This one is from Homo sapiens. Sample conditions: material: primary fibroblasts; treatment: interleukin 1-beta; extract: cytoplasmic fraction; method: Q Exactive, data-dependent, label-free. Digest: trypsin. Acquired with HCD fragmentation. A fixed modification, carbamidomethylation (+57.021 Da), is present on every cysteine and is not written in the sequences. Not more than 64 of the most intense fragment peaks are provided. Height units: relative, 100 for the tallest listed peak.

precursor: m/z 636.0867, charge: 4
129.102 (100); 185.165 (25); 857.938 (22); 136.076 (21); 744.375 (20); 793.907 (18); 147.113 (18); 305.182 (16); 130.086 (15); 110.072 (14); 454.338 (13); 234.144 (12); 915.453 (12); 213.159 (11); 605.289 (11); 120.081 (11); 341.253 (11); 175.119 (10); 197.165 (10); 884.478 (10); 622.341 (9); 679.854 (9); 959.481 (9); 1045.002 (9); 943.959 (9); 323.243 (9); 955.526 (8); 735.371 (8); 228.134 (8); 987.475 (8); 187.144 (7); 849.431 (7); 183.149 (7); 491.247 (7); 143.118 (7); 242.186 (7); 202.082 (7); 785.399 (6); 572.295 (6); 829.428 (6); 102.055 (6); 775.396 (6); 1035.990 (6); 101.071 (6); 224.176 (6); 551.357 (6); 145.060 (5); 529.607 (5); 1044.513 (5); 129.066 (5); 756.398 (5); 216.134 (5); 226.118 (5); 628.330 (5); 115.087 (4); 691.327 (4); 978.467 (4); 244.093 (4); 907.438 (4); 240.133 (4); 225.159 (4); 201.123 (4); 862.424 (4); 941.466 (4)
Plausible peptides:
- KLVINSGN[+0.9840]GAVEDRKPSGLNGEASK: 0.99
Formula: C106H181N33O39; Share of listed intensity explained: 79%; Backbone bonds with an ion: 20 of 24; From protein: CD44 antigen (CD44, P16070)
Labelled peaks:
129.102 (100) y_1-H2O; 185.165 (25) int(LV-CO); 857.938 (22) y_17 2+; 136.076 (21) unknown; 744.375 (20) y_14 2+; 793.907 (18) y_15 2+; 147.113 (18) y_1; 305.182 (16) y_3; 130.086 (15) y_1-NH3; 110.072 (14) unknown; 454.338 (13) b_4; 234.144 (12) y_2; 915.453 (12) y_18 2+; 213.159 (11) int(LV); 605.289 (11) y_6; 120.081 (11) unknown; 341.253 (11) b_3; 175.119 (10) unknown; 197.165 (10) unknown; 884.478 (10) b_9; 622.341 (9) y_12 2+; 679.854 (9) y_13 2+; 959.481 (9) y_10; 1045.002 (9) unknown; 943.959 (9) y_19 2+; 323.243 (9) b_3-H2O; 955.526 (8) b_10; 735.371 (8) y_14-H2O 2+; 228.134 (8) int(IN); 987.475 (8) y_20 2+; 187.144 (7) unknown; 849.431 (7) y_17-NH3 2+; 183.149 (7) unknown; 491.247 (7) y_5; 143.118 (7) unknown; 242.186 (7) b_2; 202.082 (7) int(NS); 785.399 (6) y_15-NH3 2+; 572.295 (6) y_17 3+; 829.428 (6) y_16 2+; 102.055 (6) E immonium; 775.396 (6) y_8; 1035.990 (6) y_21-NH3 2+; 101.071 (6) int(GA-CO); 224.176 (6) b_2-H2O; 551.357 (6) b_5-NH3; 145.060 (5) int(SG); 529.607 (5) y_15 3+; 1044.513 (5) unknown; 129.066 (5) int(GA); 756.398 (5) unknown; 216.134 (5) y_2-H2O; 226.118 (5) unknown; 628.330 (5) unknown; 115.087 (4) unknown; 691.327 (4) unknown; 978.467 (4) y_20-H2O 2+; 244.093 (4) int(N[+0.9840]GA); 907.438 (4) unknown; 240.133 (4) unknown; 225.159 (4) b_2-NH3; 201.123 (4) unknown; 862.424 (4) y_9; 941.466 (4) y_10-H2O